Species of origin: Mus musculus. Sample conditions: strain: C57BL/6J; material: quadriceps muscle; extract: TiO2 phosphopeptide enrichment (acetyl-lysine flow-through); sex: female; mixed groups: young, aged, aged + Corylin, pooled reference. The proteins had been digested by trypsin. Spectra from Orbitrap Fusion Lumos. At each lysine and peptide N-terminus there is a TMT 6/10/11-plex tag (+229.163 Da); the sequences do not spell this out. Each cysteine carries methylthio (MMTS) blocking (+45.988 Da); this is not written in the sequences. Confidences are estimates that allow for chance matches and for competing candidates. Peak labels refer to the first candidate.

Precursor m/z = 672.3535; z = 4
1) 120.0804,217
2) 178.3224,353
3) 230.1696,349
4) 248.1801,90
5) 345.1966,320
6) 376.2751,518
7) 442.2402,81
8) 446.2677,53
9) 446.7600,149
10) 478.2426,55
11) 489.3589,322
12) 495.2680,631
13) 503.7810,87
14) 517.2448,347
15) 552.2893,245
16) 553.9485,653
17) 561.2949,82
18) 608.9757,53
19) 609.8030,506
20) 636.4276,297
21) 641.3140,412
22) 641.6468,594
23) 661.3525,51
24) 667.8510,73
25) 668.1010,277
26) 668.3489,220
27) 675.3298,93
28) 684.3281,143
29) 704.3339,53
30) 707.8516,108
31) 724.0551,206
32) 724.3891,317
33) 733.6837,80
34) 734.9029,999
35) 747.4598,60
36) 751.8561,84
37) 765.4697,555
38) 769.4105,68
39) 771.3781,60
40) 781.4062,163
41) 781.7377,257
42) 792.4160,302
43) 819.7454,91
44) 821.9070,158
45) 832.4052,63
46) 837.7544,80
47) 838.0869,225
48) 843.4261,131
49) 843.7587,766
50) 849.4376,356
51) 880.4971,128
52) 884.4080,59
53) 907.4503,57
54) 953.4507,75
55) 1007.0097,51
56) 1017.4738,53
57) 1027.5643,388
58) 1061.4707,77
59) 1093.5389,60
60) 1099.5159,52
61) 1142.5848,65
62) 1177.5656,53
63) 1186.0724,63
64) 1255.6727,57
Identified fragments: 120.0804 [immonium F] | 230.1696 [intact tag] | 345.1966 [b1] | 376.2751 [y1] | 442.2402 [int(DGRI)] | 489.3589 [y2] | 495.2680 [b5²⁺] | 517.2448 [b3] | 552.2893 [b6²⁺] | 553.9485 [b11³⁺] | 609.8030 [b7²⁺] | 636.4276 [y3] | 641.3140 [b13³⁺] | 641.6468 [b13³⁺ 13C] | 667.8510 [precursor-H2O⁴⁺] | 668.1010 [precursor-NH3⁴⁺] | 668.3489 [precursor-NH3⁴⁺ 13C] | 684.3281 [b14³⁺] | 707.8516 [b9-NH3²⁺] | 724.0551 [y14³⁺] | 724.3891 [y14³⁺ 13C] | 734.9029 [y10²⁺] | 747.4598 [y4-H2O] | 765.4697 [y4] | 781.4062 [y16³⁺] | 781.7377 [y16³⁺ 13C] | 792.4160 [y11²⁺] | 821.9070 [b11-NH3²⁺] | 849.4376 [y12²⁺] | 880.4971 [y5] | 1017.4738 [b14-NH3²⁺] | 1027.5643 [y6] | 1099.5159 [b15²⁺] | 1142.5848 [y7] | 1255.6727 [y8]
Rank 1: DGDKN[Deamidated]NDGRIDFDEFLK (secure)
Elemental formula: C109[13C]12H187N26[15N]3O39 | Precursor error: -0.2 ppm | Matched intensity: 76%